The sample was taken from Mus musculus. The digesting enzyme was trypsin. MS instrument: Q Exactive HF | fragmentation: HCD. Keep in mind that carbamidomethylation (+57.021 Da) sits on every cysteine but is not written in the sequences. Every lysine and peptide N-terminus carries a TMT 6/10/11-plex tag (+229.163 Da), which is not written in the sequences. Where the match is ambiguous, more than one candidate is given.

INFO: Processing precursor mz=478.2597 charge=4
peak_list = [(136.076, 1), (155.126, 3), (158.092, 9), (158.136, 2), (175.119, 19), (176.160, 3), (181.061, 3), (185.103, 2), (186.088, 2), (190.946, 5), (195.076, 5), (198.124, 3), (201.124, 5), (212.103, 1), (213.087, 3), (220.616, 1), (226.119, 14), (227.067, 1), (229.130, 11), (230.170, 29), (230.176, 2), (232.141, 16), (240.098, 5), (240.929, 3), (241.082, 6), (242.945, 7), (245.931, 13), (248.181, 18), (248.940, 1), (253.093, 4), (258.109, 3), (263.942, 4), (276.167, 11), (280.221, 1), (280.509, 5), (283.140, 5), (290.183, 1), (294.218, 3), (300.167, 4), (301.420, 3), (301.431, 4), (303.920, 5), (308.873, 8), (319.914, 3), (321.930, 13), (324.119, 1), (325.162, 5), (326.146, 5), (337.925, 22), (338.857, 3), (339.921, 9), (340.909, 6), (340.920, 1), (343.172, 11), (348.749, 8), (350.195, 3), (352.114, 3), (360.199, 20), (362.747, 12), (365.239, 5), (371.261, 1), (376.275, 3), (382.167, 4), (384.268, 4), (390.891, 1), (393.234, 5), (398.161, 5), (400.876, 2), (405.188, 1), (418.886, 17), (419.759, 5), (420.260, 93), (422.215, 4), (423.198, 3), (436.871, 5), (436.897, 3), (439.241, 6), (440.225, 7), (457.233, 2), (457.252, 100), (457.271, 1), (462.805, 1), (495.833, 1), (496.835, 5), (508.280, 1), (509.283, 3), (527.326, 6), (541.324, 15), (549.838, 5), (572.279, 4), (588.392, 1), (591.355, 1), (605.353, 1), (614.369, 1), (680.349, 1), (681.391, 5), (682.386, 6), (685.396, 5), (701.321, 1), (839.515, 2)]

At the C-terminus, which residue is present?
R, that is, arginine.

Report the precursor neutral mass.
Neutral mass: 1909.010 Da; formula: (m/z − 1.00728) × 4.

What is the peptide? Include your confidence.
{"KHDIEQEDPQGR": "confident"}

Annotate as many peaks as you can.
158.092 = y1-NH3 | 175.119 = y1 | 186.088 = internal-QG | 198.124 = internal-PQ-CO | 213.087 = internal-DP | 220.616 = y4-NH3++ | 226.119 = internal-PQ | 229.130 = y4++ | 230.170 = intact tag | 232.141 = y2 | 240.098 = internal-EQ-H2O | 253.093 = internal-HD | 258.109 = internal-EQ | 280.509 = b3+++ | 283.140 = internal-PQG | 294.218 = b1++ | 343.172 = y3-NH3 | 360.199 = y3 | 362.747 = b2++ | 420.260 = b3++ | 439.241 = y4-H2O | 440.225 = y4-NH3 | 457.252 = y4 | 541.324 = b5++ | 572.279 = y5 | 605.353 = b6++ | 701.321 = y6 | 839.515 = b3

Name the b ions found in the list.
b1, b2, b3, b5 and b6.